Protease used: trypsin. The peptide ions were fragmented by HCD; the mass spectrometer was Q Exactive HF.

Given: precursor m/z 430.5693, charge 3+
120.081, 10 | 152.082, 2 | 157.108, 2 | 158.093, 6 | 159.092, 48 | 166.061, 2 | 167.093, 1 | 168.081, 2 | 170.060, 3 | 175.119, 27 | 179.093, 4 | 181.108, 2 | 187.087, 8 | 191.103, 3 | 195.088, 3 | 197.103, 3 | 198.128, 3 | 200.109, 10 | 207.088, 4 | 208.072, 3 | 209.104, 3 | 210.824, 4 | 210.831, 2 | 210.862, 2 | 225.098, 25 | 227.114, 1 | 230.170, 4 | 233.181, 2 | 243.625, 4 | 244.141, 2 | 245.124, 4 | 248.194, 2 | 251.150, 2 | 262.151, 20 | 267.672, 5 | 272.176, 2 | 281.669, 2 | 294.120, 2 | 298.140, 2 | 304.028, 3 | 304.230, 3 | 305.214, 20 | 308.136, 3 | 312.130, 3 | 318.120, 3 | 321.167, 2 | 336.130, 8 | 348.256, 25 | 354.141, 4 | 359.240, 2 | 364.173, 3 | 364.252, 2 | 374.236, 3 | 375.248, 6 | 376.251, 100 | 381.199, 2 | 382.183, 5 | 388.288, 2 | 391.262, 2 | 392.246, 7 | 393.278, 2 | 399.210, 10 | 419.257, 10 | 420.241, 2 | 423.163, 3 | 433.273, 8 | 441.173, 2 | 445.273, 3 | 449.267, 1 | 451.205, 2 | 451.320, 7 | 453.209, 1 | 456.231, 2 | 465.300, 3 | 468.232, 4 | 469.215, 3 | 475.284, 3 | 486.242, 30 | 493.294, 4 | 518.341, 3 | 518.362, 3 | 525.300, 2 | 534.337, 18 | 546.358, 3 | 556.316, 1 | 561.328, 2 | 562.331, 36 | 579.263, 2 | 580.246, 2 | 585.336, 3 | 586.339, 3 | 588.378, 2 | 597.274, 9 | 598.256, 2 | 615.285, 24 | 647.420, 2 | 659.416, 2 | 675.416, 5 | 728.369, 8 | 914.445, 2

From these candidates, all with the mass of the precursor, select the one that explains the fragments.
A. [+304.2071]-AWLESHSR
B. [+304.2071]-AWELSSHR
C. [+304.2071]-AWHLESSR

A, that is, [+304.2071]-AWLESHSR. The b and y ion matches total 12 for A, 9 for B and 6 for C.

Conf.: near certain
Peak labels:
- y1-H2O, 157.108
- y1-NH3, 158.093
- imm. W, 159.092
- y1, 175.119
- y3-H2O++, 191.103
- internal-SH-CO, 197.103
- y3++, 200.109
- internal-SH-H2O, 207.088
- internal-SH, 225.098
- y4++, 243.625
- y2-H2O, 244.141
- y2-NH3, 245.124
- y2, 262.151
- internal-SHS-H2O, 294.120
- intact tag, 305.214
- internal-SHS, 312.130
- internal-ESH-H2O, 336.130
- a1, 348.256
- internal-ESH, 354.141
- b1, 376.251
- y3-H2O, 381.199
- y3-NH3, 382.183
- y3, 399.210
- internal-ESHS, 441.173
- y4-H2O, 468.232
- y4-NH3, 469.215
- y4, 486.242
- a2, 534.337
- b2, 562.331
- y5-H2O, 597.274
- y5-NH3, 598.256
- y5, 615.285
- a3, 647.420
- b3, 675.416
- y6, 728.369
- y7, 914.445